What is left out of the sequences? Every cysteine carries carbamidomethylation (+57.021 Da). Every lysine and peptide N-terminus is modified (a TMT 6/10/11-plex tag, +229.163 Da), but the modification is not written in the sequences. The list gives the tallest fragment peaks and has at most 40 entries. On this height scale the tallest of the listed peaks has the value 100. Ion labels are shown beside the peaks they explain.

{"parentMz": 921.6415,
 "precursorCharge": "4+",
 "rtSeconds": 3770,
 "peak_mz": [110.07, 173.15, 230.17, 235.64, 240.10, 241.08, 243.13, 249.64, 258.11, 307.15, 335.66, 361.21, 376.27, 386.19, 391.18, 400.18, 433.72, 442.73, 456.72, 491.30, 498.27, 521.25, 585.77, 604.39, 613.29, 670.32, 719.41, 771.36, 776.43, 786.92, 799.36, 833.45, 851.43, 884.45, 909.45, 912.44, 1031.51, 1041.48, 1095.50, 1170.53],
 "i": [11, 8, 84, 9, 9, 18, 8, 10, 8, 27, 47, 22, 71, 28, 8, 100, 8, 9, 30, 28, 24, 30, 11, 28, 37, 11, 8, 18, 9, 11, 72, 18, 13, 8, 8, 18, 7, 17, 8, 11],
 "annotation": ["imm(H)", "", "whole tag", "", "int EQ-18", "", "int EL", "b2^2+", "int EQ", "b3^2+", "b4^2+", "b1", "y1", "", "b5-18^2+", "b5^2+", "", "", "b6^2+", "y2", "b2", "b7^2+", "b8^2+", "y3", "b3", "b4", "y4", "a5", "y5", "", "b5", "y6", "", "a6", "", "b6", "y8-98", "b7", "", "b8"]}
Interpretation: MHDGELEEQEEDDEKS(ph)DS(ph)EGGDLDK
Assignment confidence: almost certain, 99%
Monoisotopic mass: 3682.5363 Da | Protein: Midasin (MDN1, Q9NU22) | Location: 4737-4761 | Taxon: Homo sapiens | Order taken from the database: Q9-E19

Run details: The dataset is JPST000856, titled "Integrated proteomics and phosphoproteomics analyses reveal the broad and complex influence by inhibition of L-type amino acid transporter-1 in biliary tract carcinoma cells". The sample comes from Homo sapiens. Experimental condition: strain: KKU-055; material: biliary tract cancer cells; extract: IMAC phosphopeptide enrichment. Protease used: trypsin. The instrument was Q Exactive.